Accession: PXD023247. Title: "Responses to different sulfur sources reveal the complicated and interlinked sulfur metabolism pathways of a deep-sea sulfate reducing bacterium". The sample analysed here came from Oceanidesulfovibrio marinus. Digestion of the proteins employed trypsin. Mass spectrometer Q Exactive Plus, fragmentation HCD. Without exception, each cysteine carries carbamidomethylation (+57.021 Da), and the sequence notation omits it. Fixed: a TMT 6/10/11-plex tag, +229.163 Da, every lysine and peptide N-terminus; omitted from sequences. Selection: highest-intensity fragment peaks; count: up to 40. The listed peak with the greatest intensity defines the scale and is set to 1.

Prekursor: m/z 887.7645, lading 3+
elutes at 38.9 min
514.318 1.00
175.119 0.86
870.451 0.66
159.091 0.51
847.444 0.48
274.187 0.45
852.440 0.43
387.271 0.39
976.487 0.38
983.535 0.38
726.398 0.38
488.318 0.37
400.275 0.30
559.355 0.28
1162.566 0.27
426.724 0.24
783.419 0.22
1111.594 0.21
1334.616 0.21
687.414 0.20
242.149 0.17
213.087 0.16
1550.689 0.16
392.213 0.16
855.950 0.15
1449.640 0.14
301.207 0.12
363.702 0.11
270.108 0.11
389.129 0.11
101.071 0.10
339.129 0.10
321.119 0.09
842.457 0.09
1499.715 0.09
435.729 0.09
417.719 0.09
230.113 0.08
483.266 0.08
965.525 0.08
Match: AVNPDGSLQTDGDWECQATLVR, 0.99
Mods: only the fixed ones; Theoretical neutral mass: 2660.2703 Da; Intensity explained: 89%; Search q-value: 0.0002; Residues the ladder does not order: P4-D5, G12-D13
Identified fragments:
Q immonium 101.071
W immonium 159.091
y1 175.119
int(PD) 213.087
int(QT) 230.113
int(LQ) 242.149
int(PDG) 270.108
y2 274.187
b1 301.207
y3 387.271
int(TDGD) 389.129
b2 400.275
y4 488.318
b3 514.318
y5 559.355
y6 687.414
b5 726.398
b6 783.419
a7 842.457
y7 847.444
b7-H2O 852.440
b7 870.451
b8-H2O 965.525
y8 976.487
b8 983.535
b9 1111.594
y9 1162.566
y11 1334.616
y12 1449.640
b13 1499.715
y13 1550.689